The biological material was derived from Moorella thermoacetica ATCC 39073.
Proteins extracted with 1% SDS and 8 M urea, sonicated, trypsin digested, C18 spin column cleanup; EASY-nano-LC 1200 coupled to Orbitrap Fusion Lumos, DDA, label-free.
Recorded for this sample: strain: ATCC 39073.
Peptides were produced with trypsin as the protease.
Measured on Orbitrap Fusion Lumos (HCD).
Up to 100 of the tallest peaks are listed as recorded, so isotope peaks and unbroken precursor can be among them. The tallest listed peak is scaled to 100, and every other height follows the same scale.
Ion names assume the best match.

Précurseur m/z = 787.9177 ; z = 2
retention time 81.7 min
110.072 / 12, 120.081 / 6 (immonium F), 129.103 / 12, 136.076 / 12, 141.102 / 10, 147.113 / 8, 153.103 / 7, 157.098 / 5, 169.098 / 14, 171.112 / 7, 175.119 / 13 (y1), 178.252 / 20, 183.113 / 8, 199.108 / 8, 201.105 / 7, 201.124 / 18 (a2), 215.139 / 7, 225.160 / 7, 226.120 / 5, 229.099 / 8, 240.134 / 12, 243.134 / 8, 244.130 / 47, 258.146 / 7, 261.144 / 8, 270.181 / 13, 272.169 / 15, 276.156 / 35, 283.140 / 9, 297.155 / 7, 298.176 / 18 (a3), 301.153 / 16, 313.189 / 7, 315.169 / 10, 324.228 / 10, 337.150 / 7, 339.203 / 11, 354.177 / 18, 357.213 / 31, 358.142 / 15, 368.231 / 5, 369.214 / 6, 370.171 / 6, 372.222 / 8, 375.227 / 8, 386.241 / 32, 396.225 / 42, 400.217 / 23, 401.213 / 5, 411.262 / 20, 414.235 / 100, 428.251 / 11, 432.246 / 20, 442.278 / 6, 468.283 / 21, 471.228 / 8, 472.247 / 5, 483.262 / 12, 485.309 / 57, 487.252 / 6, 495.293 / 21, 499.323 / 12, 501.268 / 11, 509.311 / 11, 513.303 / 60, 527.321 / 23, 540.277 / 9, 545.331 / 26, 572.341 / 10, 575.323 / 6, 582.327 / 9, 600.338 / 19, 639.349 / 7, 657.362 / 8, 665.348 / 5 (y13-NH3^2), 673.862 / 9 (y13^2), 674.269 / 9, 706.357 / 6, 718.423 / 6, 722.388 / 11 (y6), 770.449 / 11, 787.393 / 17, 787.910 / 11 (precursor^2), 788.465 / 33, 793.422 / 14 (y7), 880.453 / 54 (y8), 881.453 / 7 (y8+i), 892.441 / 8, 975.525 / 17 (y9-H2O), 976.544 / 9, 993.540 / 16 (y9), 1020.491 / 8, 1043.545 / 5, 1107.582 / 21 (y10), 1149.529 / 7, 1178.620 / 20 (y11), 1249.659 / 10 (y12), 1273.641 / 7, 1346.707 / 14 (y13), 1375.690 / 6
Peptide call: EVPAANISAFVETAR
P(correct): 90%
Modified residues: none | Formula: C69H111N19O23 | Theoretical neutral mass: 1573.8100 Da | Mass error: +6.9 ppm | Explained intensity: 18% | Cleavages seen: 9 of 14 | Observed mass: 1573.821 Da